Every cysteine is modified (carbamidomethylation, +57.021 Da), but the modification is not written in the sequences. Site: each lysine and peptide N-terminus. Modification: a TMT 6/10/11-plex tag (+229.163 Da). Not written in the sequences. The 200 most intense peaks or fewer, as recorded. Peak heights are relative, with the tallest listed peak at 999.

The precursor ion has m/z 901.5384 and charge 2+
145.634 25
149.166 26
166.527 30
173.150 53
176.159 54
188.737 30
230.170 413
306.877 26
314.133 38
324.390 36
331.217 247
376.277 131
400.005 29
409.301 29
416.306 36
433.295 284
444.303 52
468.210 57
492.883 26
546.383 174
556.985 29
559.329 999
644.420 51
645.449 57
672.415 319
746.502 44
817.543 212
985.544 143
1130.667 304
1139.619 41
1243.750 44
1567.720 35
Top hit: TIDLPTDATVIGK (99%)
Mods: only the fixed ones
Molecular formula: C75[13C]8H142N16[15N]2O25
Theoretical neutral mass: 1801.0603 Da
Mass error: +1.1 ppm
Matched intensity: 88%
Protein: C2 domain-containing protein 5 (C2CD5, Q86YS7)
Location: 498-510
Cleavage: one end was not made by the enzyme
Stretches of unproven order: P5-D7
Peak labels: y1 at 376.277, y2 at 433.295, y3 at 546.383, y4 at 645.449, y5 at 746.502, y6 at 817.543, y9 at 1130.667, y10 at 1243.750, b1 at 331.217, b2 at 444.303, b3 at 559.329, b4 at 672.415, b7 at 985.544, b9-H2O at 1139.619, a2 at 416.306, a4 at 644.420, internal-PTD at 314.133, tag ion at 230.170

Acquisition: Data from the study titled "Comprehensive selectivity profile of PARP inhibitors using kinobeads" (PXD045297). The biological material was derived from Homo sapiens. Kinobeads competition pull-down with PARP inhibitors (olaparib, talazoparib, niraparib) in a lysate mix of human cell lines and placenta, in a 9-point dose-response with TMT quantification. The aim is to find kinase off-targets of each inhibitor. The sample: material: lysate mix of HEK293, K-562, HepG2 cells and placenta; method: kinobeads pull-down, TMT labelled. Proteins were proteolysed with trypsin.